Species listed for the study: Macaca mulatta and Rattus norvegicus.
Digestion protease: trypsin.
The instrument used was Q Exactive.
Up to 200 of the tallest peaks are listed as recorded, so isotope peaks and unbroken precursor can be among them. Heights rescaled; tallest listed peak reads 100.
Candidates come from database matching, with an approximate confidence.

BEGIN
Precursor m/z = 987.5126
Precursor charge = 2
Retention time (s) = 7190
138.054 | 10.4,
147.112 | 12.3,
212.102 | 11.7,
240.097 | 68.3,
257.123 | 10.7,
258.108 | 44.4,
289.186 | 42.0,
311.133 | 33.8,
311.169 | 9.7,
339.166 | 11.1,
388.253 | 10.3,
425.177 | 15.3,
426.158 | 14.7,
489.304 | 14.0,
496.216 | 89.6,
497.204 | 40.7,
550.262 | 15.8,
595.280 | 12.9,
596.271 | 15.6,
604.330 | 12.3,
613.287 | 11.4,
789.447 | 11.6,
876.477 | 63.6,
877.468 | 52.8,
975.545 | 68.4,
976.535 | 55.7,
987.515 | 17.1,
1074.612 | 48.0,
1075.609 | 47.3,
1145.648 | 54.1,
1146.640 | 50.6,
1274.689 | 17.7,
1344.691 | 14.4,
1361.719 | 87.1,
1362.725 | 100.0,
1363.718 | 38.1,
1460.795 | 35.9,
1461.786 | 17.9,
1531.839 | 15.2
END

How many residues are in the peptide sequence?
A total of 20 residues.

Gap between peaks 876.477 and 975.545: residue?
The match is valine (V): gap 99.068, residue mass 99.068.

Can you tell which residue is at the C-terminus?
That is lysine (K).

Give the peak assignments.
147.112	y1+ +K
289.186	y3+ +AA
388.253	y4+ +V
489.304	y5+ +T
789.447	y8+ +SVN
876.477	y9+ +S
975.545	y10+ +V
1074.612	y11+ +V
1145.648	y12+ +A
1274.689	y13+ +E
1361.719	y14+ +S
1460.795	y15+ +V
1531.839	y16+ +A
258.108	b2+ +EQ
613.287	b6+
1344.691	y14-NH3+
240.097	b2-H2O+
311.133	b3-H2O+
425.177	b4-H2O+
426.158	b4-NH3+
496.216	b5-H2O+
497.204	b5-NH3+
595.280	b6-H2O+
596.271	b6-NH3+
257.123	int ANA
1075.609	y11+ iso1
1362.725	y14+ iso1
1363.718	y14+ iso2
1461.786	y15+ iso1

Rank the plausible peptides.
EQANAVSEAVVSSVNTVAAK
How sure: firm, 99%
Runners-up: none

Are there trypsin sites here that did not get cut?
Count: 0.

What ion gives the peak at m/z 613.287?
You are looking at b6+ at m/z 613.287, which corresponds to the first 6 residues (EQANAV), charge 1+.